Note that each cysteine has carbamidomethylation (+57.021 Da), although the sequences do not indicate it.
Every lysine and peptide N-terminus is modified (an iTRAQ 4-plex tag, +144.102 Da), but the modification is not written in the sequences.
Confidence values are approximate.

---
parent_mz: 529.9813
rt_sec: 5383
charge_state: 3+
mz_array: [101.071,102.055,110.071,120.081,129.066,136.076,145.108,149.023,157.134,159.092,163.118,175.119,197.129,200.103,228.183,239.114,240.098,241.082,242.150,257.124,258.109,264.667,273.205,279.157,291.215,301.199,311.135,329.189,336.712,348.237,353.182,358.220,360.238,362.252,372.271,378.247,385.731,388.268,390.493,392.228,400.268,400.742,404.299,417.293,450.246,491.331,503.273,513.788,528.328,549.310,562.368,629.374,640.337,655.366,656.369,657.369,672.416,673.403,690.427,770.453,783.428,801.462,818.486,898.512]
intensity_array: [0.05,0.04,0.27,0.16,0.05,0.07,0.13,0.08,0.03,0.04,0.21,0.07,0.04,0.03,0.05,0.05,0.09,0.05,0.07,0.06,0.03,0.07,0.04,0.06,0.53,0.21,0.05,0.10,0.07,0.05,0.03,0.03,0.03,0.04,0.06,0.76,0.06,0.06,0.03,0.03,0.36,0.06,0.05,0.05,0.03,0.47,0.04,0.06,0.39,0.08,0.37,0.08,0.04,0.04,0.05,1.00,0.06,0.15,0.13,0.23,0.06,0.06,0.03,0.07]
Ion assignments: 291.215: y_1 +K | 378.247: y_2 +S | 491.331: y_3 +I | 562.368: y_4 +A | 690.427: y_5 +Q | 818.486: y_6 +Q | 301.199: b_2 +GV | 400.268: b_3 +V | 528.328: b_4 +Q | 657.369: b_5 +E | 770.453: b_6 +L | 898.512: b_7 +Q | 360.238: y_2-18 | 672.416: y_5-18 | 673.403: y_5-17 | 336.712: y_5-18^2 | 801.462: y_6-17 | 400.742: y_6-18^2 | 640.337: b_5-17 | 273.205: a_2 | 372.271: a_3 | 629.374: a_5 | 200.103: int QA | 240.098: int QE-18 | 242.150: int LQ | 257.124: int QQ | 258.109: int QE | 101.071: immonium Q | 102.055: immonium E | 145.108: whole tag
What it could be: {"GVVQELQQAISK": 0.99}
Formula: C64[13C]6H122N18[15N]2O21
Calculated monoisotopic mass: 1586.9235 Da
Precursor error: -0.9 ppm
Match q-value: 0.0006
From protein: Elongation factor 1-delta (EEF1D, P29692)
Taxon: Homo sapiens
Neutral mass: 1586.922 Da

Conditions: The sample analysed here came from Homo sapiens. iTRAQ 4-plex labelled peptides from HCT116 clones, SCX fractionation, reversed-phase LC-MS/MS on LTQ Orbitrap Velos with HCD (and CID) fragmentation. Sample details: strain: HCT116; material: cells; health: colorectal cancer; itraq mix: metastatic clone (116, 117) vs non-metastatic parent clone (114, 115). Peptides were generated by digestion with trypsin. Spectra were acquired on LTQ Orbitrap Velos.